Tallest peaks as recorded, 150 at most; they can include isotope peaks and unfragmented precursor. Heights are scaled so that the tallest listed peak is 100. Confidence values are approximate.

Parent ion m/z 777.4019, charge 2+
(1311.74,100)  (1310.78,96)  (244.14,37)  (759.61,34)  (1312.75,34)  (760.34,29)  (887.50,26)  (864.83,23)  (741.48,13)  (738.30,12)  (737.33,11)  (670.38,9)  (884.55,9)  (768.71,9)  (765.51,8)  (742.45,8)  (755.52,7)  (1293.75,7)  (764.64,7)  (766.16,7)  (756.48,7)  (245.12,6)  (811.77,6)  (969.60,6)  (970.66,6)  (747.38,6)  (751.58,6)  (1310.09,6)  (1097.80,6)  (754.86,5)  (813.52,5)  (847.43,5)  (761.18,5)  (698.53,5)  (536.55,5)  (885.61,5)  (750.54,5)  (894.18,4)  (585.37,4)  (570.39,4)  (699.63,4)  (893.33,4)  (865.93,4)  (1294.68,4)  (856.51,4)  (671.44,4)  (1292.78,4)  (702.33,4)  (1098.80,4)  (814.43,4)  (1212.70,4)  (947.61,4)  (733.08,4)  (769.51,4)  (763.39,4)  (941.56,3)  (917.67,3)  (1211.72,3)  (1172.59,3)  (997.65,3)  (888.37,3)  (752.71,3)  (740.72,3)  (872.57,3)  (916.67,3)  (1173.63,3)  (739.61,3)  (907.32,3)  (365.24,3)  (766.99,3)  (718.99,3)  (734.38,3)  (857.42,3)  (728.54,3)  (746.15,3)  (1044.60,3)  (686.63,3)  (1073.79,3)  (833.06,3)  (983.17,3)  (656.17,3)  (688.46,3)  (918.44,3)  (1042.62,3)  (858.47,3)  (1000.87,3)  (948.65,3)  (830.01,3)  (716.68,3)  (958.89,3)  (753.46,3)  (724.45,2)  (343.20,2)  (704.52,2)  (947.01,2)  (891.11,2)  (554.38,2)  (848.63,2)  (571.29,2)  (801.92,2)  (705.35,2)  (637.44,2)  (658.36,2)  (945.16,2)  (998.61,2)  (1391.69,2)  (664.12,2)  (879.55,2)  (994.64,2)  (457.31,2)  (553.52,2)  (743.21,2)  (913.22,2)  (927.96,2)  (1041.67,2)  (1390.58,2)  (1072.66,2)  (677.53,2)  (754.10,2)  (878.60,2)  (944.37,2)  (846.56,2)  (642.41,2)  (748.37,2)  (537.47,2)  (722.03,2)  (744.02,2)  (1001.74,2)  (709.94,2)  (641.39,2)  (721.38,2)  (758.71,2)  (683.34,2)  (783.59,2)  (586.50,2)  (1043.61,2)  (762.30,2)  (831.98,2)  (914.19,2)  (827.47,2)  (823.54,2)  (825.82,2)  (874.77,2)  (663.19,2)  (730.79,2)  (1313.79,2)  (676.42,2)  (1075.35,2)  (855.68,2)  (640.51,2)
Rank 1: AWGELLADLQNVPQ [99%]
Monoisotopic mass: 1552.7886 Da
Precursor error: +0.4 ppm
Share of listed intensity explained: 27%
Bond coverage: 8 of 13
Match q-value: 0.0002
Source protein: Uncharacterized protein (CHLRE_06g281050v5, A8J216)
Taxon: Chlamydomonas reinhardtii
Order not shown by the fragments: A1-L5, P13-Q14
Interpreted peaks: 244.14 = y2 | 343.20 = y3 | 457.31 = y4 | 585.37 = y5 | 586.50 = y5 iso1 | 642.41 = a6 | 670.38 = b6 | 671.44 = b6 iso1 | 698.53 = y6 | 741.48 = b7 | 768.71 = precursor-H2O(2+) | 813.52 = y7 | 856.51 = b8 | 857.42 = b8 iso1 | 884.55 = y8 | 885.61 = y8 iso1 | 969.60 = b9 | 997.65 = y9 | 998.61 = y9 iso1 | 1211.72 = b11 | 1292.78 = b12-H2O | 1293.75 = b12-NH3 | 1294.68 = b12-NH3 iso1 | 1310.78 = b12

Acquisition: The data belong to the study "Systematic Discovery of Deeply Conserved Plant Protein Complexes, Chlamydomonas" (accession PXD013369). Sample organism: Chlamydomonas reinhardtii. The sample: run type: fraction series; strain: UTEX 2337 (cell wall-less); material: whole cells; extract: nuclear extract (CelLytic PN kit); method: size exclusion fractionation (BioSep-SEC-s4000), Orbitrap Fusion; fraction: 27. Digestion enzyme: trypsin. MS2 resolution: low (0.5 m/z tolerance).